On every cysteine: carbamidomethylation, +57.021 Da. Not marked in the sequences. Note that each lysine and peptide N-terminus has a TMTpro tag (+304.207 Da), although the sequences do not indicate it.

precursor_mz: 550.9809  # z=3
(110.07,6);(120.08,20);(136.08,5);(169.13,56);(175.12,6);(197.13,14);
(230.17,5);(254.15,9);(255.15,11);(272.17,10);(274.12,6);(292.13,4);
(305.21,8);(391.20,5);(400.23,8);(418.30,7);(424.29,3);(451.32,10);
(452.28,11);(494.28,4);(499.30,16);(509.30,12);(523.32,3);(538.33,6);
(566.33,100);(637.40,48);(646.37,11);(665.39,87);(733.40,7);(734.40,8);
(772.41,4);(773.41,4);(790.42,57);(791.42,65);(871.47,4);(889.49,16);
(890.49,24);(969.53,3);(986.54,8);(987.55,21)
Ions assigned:
| m/z | ion |
|---|---|
| 175.12 | y1 |
| 272.17 | y2 |
| 400.23 | y3 |
| 499.30 | y4 |
| 646.37 | y5 |
| 733.40 | y6 |
| 790.42 | y7 |
| 889.49 | y8 |
| 986.54 | y9 |
| 452.28 | b1 |
| 509.30 | b2 |
| 566.33 | b3 |
| 665.39 | b4 |
| 255.15 | y2-NH3 |
| 772.41 | y7-H2O |
| 871.47 | y8-H2O |
| 424.29 | a1 |
| 538.33 | a3 |
| 637.40 | a4 |
| 169.13 | int VP-CO |
| 197.13 | int VP |
| 254.15 | int GVP |
| 274.12 | int GSF-H2O |
| 292.13 | int GSF |
| 391.20 | int VGSF |
| 120.08 | Imm-F |
| 305.21 | whole tag |
Putative peptide: FGGVPVGSFVQPR (confidence 0.99)
Mods: only the fixed ones; Chemical formula: C71[13C]7H120N18[15N]2O19; Theoretical neutral mass: 1649.9214 Da; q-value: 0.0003; Order not fixed by the main ion series: none

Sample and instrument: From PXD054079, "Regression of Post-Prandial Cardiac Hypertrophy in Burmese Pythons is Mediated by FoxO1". Species: Python bivittatus. Sample conditions: material: heart ventricle tissue; mixed: pooled feeding timepoints (TMT multiplex). Enzyme used for proteolysis: trypsin. Spectrometer: Q Exactive HF-X. Fragment m/z values are singly charged equivalents where a charge could be assigned, and as recorded otherwise.